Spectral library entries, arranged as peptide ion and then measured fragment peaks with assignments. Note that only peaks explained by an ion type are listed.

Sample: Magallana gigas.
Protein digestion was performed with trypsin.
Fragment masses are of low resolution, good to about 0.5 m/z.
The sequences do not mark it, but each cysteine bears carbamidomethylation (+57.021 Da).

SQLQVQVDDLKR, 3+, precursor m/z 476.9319
[216.1 10] [b2+], [329.3 3] [b3+], [373.4 5] [y6++], [437.3 2] [y7++], [486.9 5] [y8++], [550.7 13] [y9++], [607.5 100] [y10++]
Estimated probability: 0.99

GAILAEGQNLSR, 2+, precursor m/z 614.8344
[242.2 22] [b3+], [262.3 29] [y2+], [327.4 6] [a4+], [355.3 23] [b4+], [375.4 11] [y3+], [398.4 13] [a5+], [426.3 39] [b5+], [427.4 8] [b5+ isotope]
[489.3 32] [y4+], [494.4 46] [y9++], [537.3 13] [b6-H2O+], [551.0 24] [y10++], [555.4 62] [b6+], [556.4 14] [b6+ isotope], [594.4 12] [b7-H2O+], [600.3 10] [y5-NH3+]
[605.7 100] [precursor-H2O++], [674.5 99] [y6+], [675.4 22] [y6+ isotope], [740.5 18] [b8+], [741.4 7] [b8+ isotope], [803.5 89] [y7+], [804.4 24] [y7+ isotope], [854.4 8] [b9+]
[856.5 8] [y8-H2O+], [874.5 92] [y8+], [875.5 28] [y8+ isotope], [950.6 12] [b10-NH3+], [967.6 43] [b10+], [968.6 17] [b10+ isotope], [969.6 28] [y9-H2O+], [987.6 18] [y9+]
[988.5 9] [y9+ isotope], [1037.6 6] [b11-NH3+], [1054.6 20] [b11+], [1055.7 7] [b11+ isotope], [1082.6 19] [y10-H2O+]
Estimated probability: 0.99

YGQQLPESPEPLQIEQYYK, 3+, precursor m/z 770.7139
[590.2 20] [b5+], [601.3 4] [y4+], [730.3 4] [y5+], [816.4 6] [b7+], [843.4 7] [y6+], [844.5 4] [y6+ isotope], [861.1 100] [y14++], [903.4 6] [b8+]
[917.6 10] [y15++]
Estimated probability: 0.99

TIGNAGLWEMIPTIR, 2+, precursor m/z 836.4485
[439.4 3] [b5-H2O+], [457.4 3] [b5+], [468.3 4] [y4-H2O+], [486.3 100] [y4+], [487.3 18] [y4+ isotope], [497.3 4] [b6-NH3+], [582.3 3] [y5-NH3+], [583.3 1] [y5-NH3+ isotope]
[599.4 18] [y5+], [600.5 3] [y5+ isotope], [609.3 5] [b7-H2O+], [610.3 9] [b7-NH3+], [611.4 2] [b7-NH3+ isotope], [627.4 3] [b7+], [729.6 10] [y13++], [730.5 15] [y6+]
[731.5 4] [y6+ isotope], [795.5 3] [b8-H2O+], [796.5 9] [b8-NH3+], [797.4 2] [b8-NH3+ isotope], [813.3 4] [b8+], [859.5 27] [y7+], [860.5 8] [y7+ isotope], [924.4 2] [b9-H2O+]
[925.5 5] [b9-NH3+], [926.5 2] [b9-NH3+ isotope], [942.4 3] [b9+], [1045.5 34] [y8+], [1046.5 18] [y8+ isotope], [1055.6 8] [b10-H2O+], [1073.5 6] [b10+], [1074.6 2] [b10+ isotope]
[1168.5 19] [b11-H2O+], [1186.6 23] [b11+], [1187.6 10] [b11+ isotope], [1215.7 16] [y10+], [1216.7 9] [y10+ isotope], [1286.6 3] [y11+], [1287.7 3] [y11+ isotope], [1457.8 3] [y13+]
[1458.8 3] [y13+ isotope], [1497.9 2] [b14+]
Estimated probability: 0.99